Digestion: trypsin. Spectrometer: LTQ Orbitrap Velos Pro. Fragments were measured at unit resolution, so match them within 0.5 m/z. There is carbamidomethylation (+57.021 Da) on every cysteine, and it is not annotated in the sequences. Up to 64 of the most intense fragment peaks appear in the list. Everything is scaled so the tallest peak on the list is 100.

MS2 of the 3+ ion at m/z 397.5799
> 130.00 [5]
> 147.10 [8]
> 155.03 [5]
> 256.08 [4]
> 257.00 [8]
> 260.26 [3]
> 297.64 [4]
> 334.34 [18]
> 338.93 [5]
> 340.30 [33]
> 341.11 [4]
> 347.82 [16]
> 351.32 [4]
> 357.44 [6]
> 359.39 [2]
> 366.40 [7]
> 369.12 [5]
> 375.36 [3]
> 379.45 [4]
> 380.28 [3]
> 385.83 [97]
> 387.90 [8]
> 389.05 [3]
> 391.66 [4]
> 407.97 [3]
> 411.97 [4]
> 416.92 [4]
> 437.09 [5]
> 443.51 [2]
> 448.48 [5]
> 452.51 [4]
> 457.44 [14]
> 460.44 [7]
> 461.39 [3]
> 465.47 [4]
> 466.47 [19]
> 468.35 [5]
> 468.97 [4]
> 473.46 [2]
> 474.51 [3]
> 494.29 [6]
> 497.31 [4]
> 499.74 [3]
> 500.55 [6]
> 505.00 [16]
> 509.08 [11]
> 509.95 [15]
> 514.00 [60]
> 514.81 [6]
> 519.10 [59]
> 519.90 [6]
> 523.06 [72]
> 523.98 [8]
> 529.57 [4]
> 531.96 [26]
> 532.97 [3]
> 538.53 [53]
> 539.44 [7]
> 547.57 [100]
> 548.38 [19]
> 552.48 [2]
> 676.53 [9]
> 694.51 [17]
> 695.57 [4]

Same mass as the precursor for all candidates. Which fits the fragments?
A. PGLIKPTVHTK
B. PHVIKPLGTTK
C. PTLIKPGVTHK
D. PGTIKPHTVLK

Option D: PGTIKPHTVLK. Looking at matched b and y ions, we get 6 for A, 6 for B, 4 for C and 19 for D.

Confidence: very strong
Annotated peaks: 147.10 [y1], 260.26 [y2], 359.39 [y3], 460.44 [y4], 694.51 [y6], 347.82 [y6^2+], 519.10 [y9^2+], 547.57 [y10^2+], 155.03 [b2], 256.08 [b3], 497.31 [b5], 466.47 [b9^2+], 523.06 [b10^2+], 676.53 [y6-H2O], 509.95 [y9-H2O^2+], 538.53 [y10-H2O^2+], 457.44 [b9-H2O^2+], 514.00 [b10-H2O^2+], 695.57 [y6 M+1]